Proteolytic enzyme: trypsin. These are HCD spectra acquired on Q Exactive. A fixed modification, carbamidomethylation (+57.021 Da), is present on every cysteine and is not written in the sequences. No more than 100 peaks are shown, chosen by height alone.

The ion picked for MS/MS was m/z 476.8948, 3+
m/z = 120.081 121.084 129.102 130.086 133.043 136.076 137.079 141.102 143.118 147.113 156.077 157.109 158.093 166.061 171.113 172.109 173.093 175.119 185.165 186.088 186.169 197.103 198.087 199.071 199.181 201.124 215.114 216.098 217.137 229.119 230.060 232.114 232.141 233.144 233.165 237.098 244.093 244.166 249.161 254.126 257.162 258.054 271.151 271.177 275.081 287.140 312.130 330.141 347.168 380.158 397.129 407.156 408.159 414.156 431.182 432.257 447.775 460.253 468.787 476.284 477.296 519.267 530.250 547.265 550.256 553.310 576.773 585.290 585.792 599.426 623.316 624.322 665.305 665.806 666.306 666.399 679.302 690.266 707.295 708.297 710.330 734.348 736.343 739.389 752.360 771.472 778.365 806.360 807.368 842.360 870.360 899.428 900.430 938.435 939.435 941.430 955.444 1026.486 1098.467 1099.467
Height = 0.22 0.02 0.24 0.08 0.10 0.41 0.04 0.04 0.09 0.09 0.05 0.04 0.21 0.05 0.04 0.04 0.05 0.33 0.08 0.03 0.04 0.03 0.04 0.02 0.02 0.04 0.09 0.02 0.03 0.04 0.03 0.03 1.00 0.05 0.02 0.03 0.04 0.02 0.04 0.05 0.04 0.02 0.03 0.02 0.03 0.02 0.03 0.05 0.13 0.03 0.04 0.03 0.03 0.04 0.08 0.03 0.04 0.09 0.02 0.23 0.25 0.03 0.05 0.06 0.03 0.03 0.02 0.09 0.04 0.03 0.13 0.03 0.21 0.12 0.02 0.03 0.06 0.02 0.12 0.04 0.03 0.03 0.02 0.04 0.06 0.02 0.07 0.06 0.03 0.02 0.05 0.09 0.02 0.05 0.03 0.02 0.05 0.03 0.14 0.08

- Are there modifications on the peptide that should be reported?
  Yes, record deamidation on N9.

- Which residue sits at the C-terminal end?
  R (arginine).

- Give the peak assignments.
  y1 +R	175.119
y2 +G	232.141
y3 +N[Deamidated]	347.168
y4 +L	460.253
y5 +Y	623.316
y6 +E	752.360
y7 +F	899.428
y9^2 +NR	585.290
y10^2 +C	665.305
b4	530.250
b6 +FE	806.360
y1-H2O	157.109
y1-NH3	158.093
y2-NH3	215.114
y3-NH3	330.141
y6-H2O	734.348
y8-H2O^2	519.267
y9-NH3^2	576.773
a2	232.114
a6	778.365
int LN[Deamidated]-CO	201.124
int LN[Deamidated]	229.119
int NR	271.151
int CN	275.081
int CNR	431.182
int NRFE	547.265
imm F	120.081
imm C(cam)	133.043
imm Y	136.076
imm F isotope	121.084
imm Y isotope	137.079
y2 isotope	233.144
y9^2 isotope	585.792
y5 isotope	624.322
y10^2 isotope	665.806
y10^2 2nd isotope	666.306
b6 isotope	807.368
y7 isotope	900.430

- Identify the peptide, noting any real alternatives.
  1) VCNRFEYLN[Deamidated]GR, 99%

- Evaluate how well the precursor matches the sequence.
  The calculated m/z equals 476.8945; accordingly, the error equals +0.7 ppm.

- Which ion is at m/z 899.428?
  The m/z 899.428 peak is y7, meaning the last 7 residues (FEYLNGR), charge 1+.

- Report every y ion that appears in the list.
  y1, y2, y3, y4, y5, y6, y7, y9 and y10.